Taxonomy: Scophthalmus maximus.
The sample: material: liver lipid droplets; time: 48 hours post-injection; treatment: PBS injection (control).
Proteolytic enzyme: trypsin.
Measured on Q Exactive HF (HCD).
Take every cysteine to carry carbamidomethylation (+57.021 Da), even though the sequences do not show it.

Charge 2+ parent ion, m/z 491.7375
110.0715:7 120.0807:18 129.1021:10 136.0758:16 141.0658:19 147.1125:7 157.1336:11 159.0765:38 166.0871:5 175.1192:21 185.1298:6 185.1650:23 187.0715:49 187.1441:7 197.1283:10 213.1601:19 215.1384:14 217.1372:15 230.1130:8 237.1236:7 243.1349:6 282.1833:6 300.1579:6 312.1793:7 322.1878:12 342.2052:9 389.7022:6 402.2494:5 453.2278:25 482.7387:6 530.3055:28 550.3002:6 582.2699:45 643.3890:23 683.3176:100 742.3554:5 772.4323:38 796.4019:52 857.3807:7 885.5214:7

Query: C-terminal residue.
Arginine, i.e. R.

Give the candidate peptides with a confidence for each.
1) GELTEMFR	confident

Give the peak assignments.
120.0807: imm. F | 159.0765: a2 | 175.1192: y1 | 187.0715: b2 | 187.1441: int LT-CO | 197.1283: int LT-H2O | 215.1384: int LT | 243.1349: int EL | 300.1579: b3 | 322.1878: y2 | 389.7022: y6-H2O 2+ | 453.2278: y3 | 582.2699: y4 | 683.3176: y5 | 796.4019: y6